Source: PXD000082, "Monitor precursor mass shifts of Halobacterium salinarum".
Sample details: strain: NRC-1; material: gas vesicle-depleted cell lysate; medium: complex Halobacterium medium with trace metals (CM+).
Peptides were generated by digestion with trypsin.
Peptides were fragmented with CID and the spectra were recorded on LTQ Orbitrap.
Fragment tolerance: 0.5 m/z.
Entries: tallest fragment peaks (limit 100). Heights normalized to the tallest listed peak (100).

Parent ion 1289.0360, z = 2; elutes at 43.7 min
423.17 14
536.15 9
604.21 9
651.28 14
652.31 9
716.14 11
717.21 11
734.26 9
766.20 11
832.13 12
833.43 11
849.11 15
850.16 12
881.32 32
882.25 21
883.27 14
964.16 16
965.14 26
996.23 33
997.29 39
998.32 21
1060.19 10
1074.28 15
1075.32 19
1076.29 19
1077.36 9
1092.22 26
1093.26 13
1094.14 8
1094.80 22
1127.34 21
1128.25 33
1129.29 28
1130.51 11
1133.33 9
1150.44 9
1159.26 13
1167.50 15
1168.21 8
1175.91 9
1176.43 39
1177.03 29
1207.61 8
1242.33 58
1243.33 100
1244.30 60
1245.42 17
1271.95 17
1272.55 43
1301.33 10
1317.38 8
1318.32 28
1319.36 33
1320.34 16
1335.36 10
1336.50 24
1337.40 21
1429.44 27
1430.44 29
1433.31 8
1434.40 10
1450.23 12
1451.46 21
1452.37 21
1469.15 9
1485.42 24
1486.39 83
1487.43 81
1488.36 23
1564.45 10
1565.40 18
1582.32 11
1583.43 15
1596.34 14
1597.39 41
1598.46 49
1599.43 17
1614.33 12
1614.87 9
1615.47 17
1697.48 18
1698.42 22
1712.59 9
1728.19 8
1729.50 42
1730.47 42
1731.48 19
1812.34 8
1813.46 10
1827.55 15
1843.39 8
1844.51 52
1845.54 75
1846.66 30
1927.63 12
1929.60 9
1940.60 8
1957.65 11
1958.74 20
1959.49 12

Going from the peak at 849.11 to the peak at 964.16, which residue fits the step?
The separation is 115.05, consistent with aspartate (D) at residue mass 115.03.

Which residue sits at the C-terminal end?
K = lysine.

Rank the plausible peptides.
LNYETLDDQGWDMDDDDLFEK, probability 0.99

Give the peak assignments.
[(423.17, "y3"), (536.15, "y4"), (651.28, "y5"), (766.20, "y6"), (881.32, "y7"), (996.23, "y8"), (1127.34, "y9"), (1242.33, "y10"), (1485.42, "y12"), (1843.39, "y15"), (734.26, "b6"), (849.11, "b7"), (964.16, "b8"), (1092.22, "b9"), (1335.36, "b11"), (604.21, "b5-NH3"), (716.14, "b6-H2O"), (832.13, "b7-NH3"), (1074.28, "b9-H2O"), (1075.32, "b9-NH3"), (1317.38, "b11-H2O"), (1433.31, "b12-NH3"), (1564.45, "b13-NH3"), (882.25, "y7 isotope"), (1093.26, "b9 isotope")]